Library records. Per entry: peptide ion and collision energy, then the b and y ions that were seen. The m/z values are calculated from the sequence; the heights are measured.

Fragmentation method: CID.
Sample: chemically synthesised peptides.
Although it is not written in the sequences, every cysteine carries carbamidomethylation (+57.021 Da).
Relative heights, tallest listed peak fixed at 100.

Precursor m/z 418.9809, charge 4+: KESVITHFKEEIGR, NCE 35
173.09: 1 b3++
173.12: 1 y3++
175.12: 1 y1
232.14: 17 y2
237.64: 1 y4++
258.14: 2 b2
265.82: 1 b7+++
279.17: 1 b5++
293.50: 1 y7+++
302.16: 1 y5++
314.84: 1 b8+++
329.69: 2 b6++
339.18: 41 y8+++
345.18: 18 b3
345.22: 18 y3
357.54: 1 b9+++
372.86: 28 y9+++
398.22: 4 b7++
400.55: 5 b10+++
410.56: 100 y10+++
439.74: 32 y7++
444.25: 14 b4
471.76: 8 b8++
472.59: 36 y12+++
474.27: 10 y4
481.26: 2 b12+++
500.27: 2 b13+++
508.27: 76 y8++
515.61: 10 y13+++
535.80: 5 b9++
557.33: 8 b5
558.79: 81 y9++
603.31: 11 y5
615.34: 38 y10++
658.38: 3 b6
664.85: 10 b11++
664.87: 10 y11++
708.39: 3 y12++
731.40: 4 y6
795.44: 1 b7
878.47: 5 y7
942.50: 1 b8
1015.53: 1 y8
1116.58: 1 y9

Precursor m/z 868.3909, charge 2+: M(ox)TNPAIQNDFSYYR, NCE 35
249.09: 5 b2
338.18: 8 y2
363.13: 7 b3
460.19: 3 b4
501.25: 11 y3
531.22: 7 b5
546.74: 1 y8++
588.28: 19 y4
603.28: 1 y9++
644.31: 37 b6
687.33: 26 y11++
735.35: 16 y5
744.35: 25 y12++
772.37: 12 b7
794.87: 2 y13++
850.37: 30 y6
886.41: 3 b8
964.42: 28 y7
1001.44: 6 b9
1092.47: 100 y8
1148.50: 5 b10
1205.56: 28 y9
1235.54: 3 b11
1276.60: 4 y10
1373.65: 83 y11
1398.60: 7 b12
1487.69: 9 y12
1561.66: 6 b13
1588.74: 1 y13

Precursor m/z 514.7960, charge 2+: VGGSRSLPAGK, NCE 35
147.11: 2 y1
157.10: 1 b2
204.13: 23 y2
214.12: 1 b3
229.13: 1 b5++
243.16: 1 y5++
275.17: 6 y3
301.15: 1 b4
329.19: 1 b7++
364.72: 1 y7++
372.22: 63 y4
377.71: 3 b8++
408.24: 2 y8++
413.23: 2 b9++
436.75: 15 y9++
441.74: 2 b10++
457.25: 7 b5
465.26: 44 y10++
485.31: 4 y5
544.28: 7 b6
572.34: 7 y6
657.37: 100 b7
728.44: 3 y7
754.42: 4 b8
815.47: 1 y8
825.46: 65 b9
872.49: 4 y9
882.48: 53 b10
929.52: 8 y10

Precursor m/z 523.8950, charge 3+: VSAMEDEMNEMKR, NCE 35
175.12: 1 y1
187.11: 6 b2
258.14: 4 b3
282.15: 1 y4++
303.21: 1 y2
339.17: 1 y5++
389.19: 1 b4
404.69: 1 y6++
434.25: 1 y3
469.22: 2 y7++
518.23: 9 b5
563.30: 1 y4
591.25: 14 y9++
633.25: 1 b6
656.77: 30 y10++
677.34: 1 y5
692.29: 100 y11++
698.28: 1 b12++
735.80: 61 y12++
762.30: 1 b7
808.38: 1 y6
893.34: 1 b8
937.42: 1 y7
1007.38: 1 b9
1136.42: 1 b10

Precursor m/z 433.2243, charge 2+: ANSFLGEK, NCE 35
147.11: 3 y1
186.09: 35 b2
273.12: 8 b3
276.16: 2 y2
297.17: 1 y5++
333.18: 27 y3
340.68: 2 y6++
397.71: 10 y7++
420.19: 1 b4
446.26: 25 y4
533.27: 6 b5
590.29: 1 b6
593.33: 23 y5
680.36: 100 y6
719.34: 3 b7
794.40: 4 y7

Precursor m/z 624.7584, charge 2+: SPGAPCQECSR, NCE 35
175.12: 1 y1
185.09: 2 b2
242.11: 12 b3
262.15: 1 y2
313.15: 19 b4
340.15: 1 y5++
410.20: 1 b5
420.16: 1 y6++
422.18: 4 y3
468.69: 64 y7++
504.21: 6 y8++
532.72: 5 y9++
551.22: 4 y4
570.23: 1 b6
581.24: 18 y10++
679.28: 5 y5
698.29: 1 b7
827.34: 2 b8
839.31: 4 y6
936.37: 100 y7
987.37: 1 b9
1007.40: 4 y8
1064.42: 9 y9
1074.40: 1 b10
1161.48: 1 y10

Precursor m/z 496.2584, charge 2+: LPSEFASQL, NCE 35
211.14: 1 b2
260.16: 10 y2
298.18: 1 b3
347.19: 23 y3
418.23: 13 y4
427.22: 8 b4
565.30: 5 y5
574.29: 16 b5
645.32: 54 b6
694.34: 1 y6
732.36: 23 b7
781.37: 1 y7
860.41: 100 b8
878.43: 2 y8

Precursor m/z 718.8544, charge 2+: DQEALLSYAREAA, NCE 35
244.09: 2 b2
290.13: 1 y3
373.14: 2 b3
384.19: 1 y7++
444.17: 5 b4
446.24: 11 y4
497.27: 1 y9++
517.27: 15 y5
557.26: 11 b5
574.29: 7 b10++
597.31: 1 y11++
638.81: 67 b11++
661.34: 1 y12++
670.34: 20 b6
674.33: 100 b12++
680.34: 14 y6
757.37: 10 b7
767.37: 28 y7
880.45: 17 y8
920.44: 5 b8
991.47: 7 b9
993.54: 6 y9
1064.57: 2 y10
1147.57: 9 b10
1193.62: 3 y11
1276.62: 5 b11
1321.67: 1 y12
1347.65: 1 b12

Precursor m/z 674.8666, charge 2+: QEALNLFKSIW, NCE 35
205.10: 32 y1
258.11: 9 b2
318.18: 9 y2
329.15: 18 b3
397.23: 9 y6++
405.21: 5 y3
442.23: 10 b4
472.76: 4 b8++
516.28: 31 b9++
533.31: 40 y4
546.32: 6 y9++
556.27: 13 b5
572.82: 28 b10++
610.84: 1 y10++
680.38: 37 y5
793.46: 30 y6
816.43: 17 b7
907.50: 46 y7
944.52: 12 b8
1020.59: 14 y8
1031.55: 15 b9
1091.62: 24 y9
1144.64: 100 b10
1220.67: 1 y10

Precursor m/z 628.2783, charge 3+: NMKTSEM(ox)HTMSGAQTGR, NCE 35
231.13: 1 y4++
232.14: 3 y2
238.12: 1 b4++
246.09: 10 b2
295.16: 2 y6++
333.19: 4 y3
338.67: 1 y7++
346.16: 2 b6++
374.19: 5 b3
404.19: 2 y8++
461.25: 9 y4
475.23: 9 b4
488.20: 21 b8++
523.25: 15 y10++
532.28: 13 y5
538.73: 53 b9++
562.27: 7 b5
589.31: 48 y6
596.76: 69 y11++
604.25: 29 b10++
647.76: 11 b11++
661.28: 6 y12++
676.28: 73 b12++
676.34: 73 y7
691.31: 22 b6
704.80: 27 y13++
711.79: 4 b13++
755.32: 100 y14++
775.82: 5 b14++
807.38: 67 y8
819.37: 66 y15++
826.35: 5 b15++
838.34: 7 b7
854.86: 2 b16++
884.89: 4 y16++
908.43: 33 y9
975.40: 6 b8
1045.48: 4 y10
1076.45: 1 b9
1192.52: 1 y11
1294.52: 1 b11
1321.56: 1 y12
1408.59: 1 y13

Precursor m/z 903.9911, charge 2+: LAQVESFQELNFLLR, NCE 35
288.20: 18 y2
313.19: 10 b3
401.29: 32 y3
412.26: 10 b4
516.80: 1 y8++
541.30: 18 b5
548.36: 43 y4
590.33: 1 y9++
628.33: 18 b6
662.40: 88 y5
698.37: 1 y11++
775.40: 74 b7
775.48: 74 y6
811.93: 32 y13++
847.45: 6 y14++
1032.50: 100 b9
1032.58: 100 y8
1145.58: 40 b10
1179.65: 45 y9
1259.63: 26 b11
1266.68: 91 y10
1395.73: 57 y11
1406.70: 31 b12
1494.80: 21 y12
1519.78: 29 b13
1622.85: 1 y13
1632.86: 14 b14